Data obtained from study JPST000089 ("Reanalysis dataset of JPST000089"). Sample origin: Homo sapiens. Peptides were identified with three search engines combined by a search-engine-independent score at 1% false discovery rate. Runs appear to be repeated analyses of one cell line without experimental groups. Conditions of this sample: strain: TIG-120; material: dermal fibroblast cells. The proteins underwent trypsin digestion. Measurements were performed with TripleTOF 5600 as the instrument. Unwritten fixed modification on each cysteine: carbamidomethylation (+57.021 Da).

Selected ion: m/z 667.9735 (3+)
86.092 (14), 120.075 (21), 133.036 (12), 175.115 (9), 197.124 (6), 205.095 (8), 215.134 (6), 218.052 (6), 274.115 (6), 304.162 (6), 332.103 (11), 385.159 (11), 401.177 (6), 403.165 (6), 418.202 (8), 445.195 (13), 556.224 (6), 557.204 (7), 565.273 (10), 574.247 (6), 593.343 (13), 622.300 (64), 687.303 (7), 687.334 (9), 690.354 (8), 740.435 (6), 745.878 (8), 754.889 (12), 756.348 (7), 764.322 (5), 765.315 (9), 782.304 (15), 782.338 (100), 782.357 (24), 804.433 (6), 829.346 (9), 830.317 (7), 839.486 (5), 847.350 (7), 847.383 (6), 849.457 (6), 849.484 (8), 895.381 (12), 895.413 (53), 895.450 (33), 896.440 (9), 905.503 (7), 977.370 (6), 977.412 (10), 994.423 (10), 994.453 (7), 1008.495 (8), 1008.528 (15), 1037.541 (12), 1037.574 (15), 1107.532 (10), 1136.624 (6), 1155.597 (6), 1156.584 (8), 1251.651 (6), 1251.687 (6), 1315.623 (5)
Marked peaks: 304.162 = y_2, 418.202 = y_3, 565.273 = y_4, 622.300 = y_5, 782.338 = y_6, 895.413 = y_7, 1008.495 = y_8, 403.165 = b_3, 687.303 = b_6, 847.350 = b_7, 994.423 = b_8, 401.177 = y_3-NH3, 764.322 = y_6-H2O, 385.159 = b_3-H2O, 556.224 = b_5-H2O, 557.204 = b_5-NH3, 829.346 = b_7-H2O, 830.317 = b_7-NH3, 977.370 = b_8-NH3, 332.103 = int CGN
Sequences that fit:
  ELCGNLCFLLCGFNER (confidence 99%)
Elemental formula: C85H132N24O26S3 | Precursor error: +4.0 ppm | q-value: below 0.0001 | Source protein: Lysosomal acid lipase/cholesteryl ester hydrolase (LIPA, P38571) | Taxon: Homo sapiens | Order not shown by the fragments: E1-C3, G4-L6, E15-R16